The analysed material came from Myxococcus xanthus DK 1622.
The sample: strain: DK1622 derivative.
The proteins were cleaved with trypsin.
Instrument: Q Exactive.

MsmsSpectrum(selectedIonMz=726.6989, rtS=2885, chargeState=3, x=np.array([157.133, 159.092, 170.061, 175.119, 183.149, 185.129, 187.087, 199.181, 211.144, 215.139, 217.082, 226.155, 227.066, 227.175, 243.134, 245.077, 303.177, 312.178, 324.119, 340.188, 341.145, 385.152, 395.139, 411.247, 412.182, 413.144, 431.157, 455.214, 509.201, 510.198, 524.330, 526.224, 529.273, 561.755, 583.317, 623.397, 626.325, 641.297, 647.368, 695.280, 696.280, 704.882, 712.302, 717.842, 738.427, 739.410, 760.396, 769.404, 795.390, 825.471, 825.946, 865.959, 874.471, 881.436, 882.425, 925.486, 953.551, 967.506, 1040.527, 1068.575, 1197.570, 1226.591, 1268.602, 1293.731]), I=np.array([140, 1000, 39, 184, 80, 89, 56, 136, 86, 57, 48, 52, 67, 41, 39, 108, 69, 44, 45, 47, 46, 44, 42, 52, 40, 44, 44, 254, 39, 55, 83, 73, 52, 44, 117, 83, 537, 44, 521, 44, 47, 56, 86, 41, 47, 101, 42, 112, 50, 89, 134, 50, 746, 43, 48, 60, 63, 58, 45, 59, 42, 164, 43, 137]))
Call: EDWPLEDPKDKSDVLVHR (99%)
Chemical formula: C96H148N26O32
Theoretical neutral mass: 2177.0753 Da
Mass error: -0.2 ppm
Intensity explained: 65%
Protein: Arsenate reductase (MXAN_0575, Q1DET0)
Measured neutral mass: 2177.075 Da
Interpreted peaks: Imm-W 159.092 | y1 175.119 | int. PL-CO 183.149 | int. PL 211.144 | int. LE-CO 215.139 | a2 217.082 | int. PK 226.155 | b2-H2O 227.066 | int. LE 243.134 | b2 245.077 | y2 312.178 | int. PLE 340.188 | y3 411.247 | b3-H2O 413.144 | b3 431.157 | int. PLED 455.214 | b4-H2O 510.198 | y4 524.330 | y15³⁺ 583.317 | y5 623.397 | b5 641.297 | y11²⁺ 647.368 | y12²⁺ 704.882 | y6 738.427 | y13-H2O²⁺ 760.396 | y13²⁺ 769.404 | y14²⁺ 825.946 | y15-NH3²⁺ 865.959 | y15²⁺ 874.471 | y8 953.551 | y16²⁺ 967.506 | y9 1068.575 | y11 1293.731